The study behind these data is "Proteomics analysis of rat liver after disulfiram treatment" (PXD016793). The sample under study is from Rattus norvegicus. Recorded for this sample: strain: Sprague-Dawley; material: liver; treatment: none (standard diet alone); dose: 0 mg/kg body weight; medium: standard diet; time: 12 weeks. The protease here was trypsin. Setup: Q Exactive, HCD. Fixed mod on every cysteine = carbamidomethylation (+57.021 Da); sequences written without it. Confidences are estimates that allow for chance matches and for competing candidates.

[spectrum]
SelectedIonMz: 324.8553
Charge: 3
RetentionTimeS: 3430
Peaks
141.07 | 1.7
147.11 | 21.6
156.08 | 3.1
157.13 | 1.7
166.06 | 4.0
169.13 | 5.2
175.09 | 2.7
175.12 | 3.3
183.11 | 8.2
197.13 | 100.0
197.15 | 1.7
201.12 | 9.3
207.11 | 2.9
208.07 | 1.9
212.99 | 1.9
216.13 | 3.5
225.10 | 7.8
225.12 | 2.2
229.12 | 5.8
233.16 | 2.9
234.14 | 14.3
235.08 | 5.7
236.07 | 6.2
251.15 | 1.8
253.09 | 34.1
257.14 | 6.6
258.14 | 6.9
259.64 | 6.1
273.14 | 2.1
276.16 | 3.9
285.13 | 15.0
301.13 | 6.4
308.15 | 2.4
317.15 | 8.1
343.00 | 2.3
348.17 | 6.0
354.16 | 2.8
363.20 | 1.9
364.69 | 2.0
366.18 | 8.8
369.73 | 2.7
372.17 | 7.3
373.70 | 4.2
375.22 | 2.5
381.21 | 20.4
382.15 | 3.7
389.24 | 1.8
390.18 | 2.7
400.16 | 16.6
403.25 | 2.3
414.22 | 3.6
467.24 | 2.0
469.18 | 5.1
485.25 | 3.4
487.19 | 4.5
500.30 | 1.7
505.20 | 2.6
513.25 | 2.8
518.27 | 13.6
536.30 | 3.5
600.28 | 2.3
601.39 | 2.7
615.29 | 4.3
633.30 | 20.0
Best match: AYHLLVEK, 90%
Elemental formula: C46H73N11O12 | Calculated mass: 971.5440 Da | Precursor error: +0.1 ppm | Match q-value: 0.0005 | Taxon: Rattus norvegicus | Measured neutral mass: 971.544 Da
Explained peaks:
y1 147.11
a2 207.11
y2-H2O 258.14
y2 276.16
b3-H2O 354.16
y6++ 369.73
b3 372.17
y3 375.22
b4-H2O 467.24
b4 485.25
y5 601.39